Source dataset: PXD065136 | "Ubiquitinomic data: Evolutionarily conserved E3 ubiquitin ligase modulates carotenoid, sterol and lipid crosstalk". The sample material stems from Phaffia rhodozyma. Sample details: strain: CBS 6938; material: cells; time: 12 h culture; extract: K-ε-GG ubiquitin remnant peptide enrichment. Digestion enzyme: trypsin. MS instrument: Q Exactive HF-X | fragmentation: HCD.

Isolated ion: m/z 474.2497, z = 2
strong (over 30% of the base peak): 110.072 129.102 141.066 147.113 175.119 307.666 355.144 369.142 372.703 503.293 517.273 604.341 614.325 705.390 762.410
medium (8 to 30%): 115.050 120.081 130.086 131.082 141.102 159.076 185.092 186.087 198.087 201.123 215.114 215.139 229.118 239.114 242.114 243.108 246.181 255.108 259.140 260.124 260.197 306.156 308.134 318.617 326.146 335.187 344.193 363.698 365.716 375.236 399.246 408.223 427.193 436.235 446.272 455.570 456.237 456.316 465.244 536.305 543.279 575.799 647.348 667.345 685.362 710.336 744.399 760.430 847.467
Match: GGAGTTGASLR, secure
Mods: none; Chemical formula: C37H66N14O15; Monoisotopic mass: 946.4832 Da; Intensity explained: 38%; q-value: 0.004; Measured neutral mass: 946.485 Da; Stretches of unproven order: S9-L10
Identified fragments: y1 = 175.12 | y3 = 375.24 | y4 = 446.27 | y5 = 503.29 | y6 = 604.34 | y7 = 705.39 | y8 = 762.41 | b2 = 115.05 | b3 = 186.09 | b4 = 243.11 | y7-H2O²⁺ = 344.19 | y8-H2O = 744.40 | y8-H2O²⁺ = 372.70 | y9-H2O²⁺ = 408.22 | b5-H2O = 326.15 | b6-H2O = 427.19 | a4 = 215.11 | precursor-H2O²⁺ = 465.24 | internal GTT-H2O = 242.11 | internal GTT = 260.12